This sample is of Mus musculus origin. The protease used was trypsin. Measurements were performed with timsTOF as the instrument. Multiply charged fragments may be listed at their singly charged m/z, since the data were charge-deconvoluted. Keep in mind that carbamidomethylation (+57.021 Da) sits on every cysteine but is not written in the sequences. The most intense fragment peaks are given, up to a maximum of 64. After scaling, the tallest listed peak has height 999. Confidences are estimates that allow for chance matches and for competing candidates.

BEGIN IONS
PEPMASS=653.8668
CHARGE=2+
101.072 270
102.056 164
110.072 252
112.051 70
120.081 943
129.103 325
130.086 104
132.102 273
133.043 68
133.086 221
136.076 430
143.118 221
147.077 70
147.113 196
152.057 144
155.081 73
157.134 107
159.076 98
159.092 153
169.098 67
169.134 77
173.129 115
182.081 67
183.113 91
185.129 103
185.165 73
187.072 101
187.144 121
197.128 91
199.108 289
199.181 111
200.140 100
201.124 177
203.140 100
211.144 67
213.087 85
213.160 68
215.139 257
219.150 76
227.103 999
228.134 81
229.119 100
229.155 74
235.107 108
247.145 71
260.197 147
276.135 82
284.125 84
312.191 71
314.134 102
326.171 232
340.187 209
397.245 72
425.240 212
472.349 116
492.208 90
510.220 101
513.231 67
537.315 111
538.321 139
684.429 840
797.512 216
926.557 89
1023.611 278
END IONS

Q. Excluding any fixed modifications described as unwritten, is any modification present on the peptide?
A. Yes, as follows: cyclisation to pyroglutamate on the N-terminus.

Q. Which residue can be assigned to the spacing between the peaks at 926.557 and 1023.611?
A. The observed gap, 97.054, agrees with the residue mass of proline (P), 97.053.

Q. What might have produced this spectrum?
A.
  [Gln->pyro-Glu]-QATPEIPDIVLK: very strong, 99%

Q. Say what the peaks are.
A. y1 147.113; y2 260.197; y4 472.349; y6 684.429; y7 797.512; y8 926.557; y9 1023.611; b3 284.125; b5 510.220; y1-H2O 129.103; y1-NH3 130.086; b5-H2O 492.208; a2 155.081; internal IPD 326.171; internal PEI 340.187; internal PDIV 425.240; internal PDIVL 538.321; imm. Q 101.072; imm. E 102.056

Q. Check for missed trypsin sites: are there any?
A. None.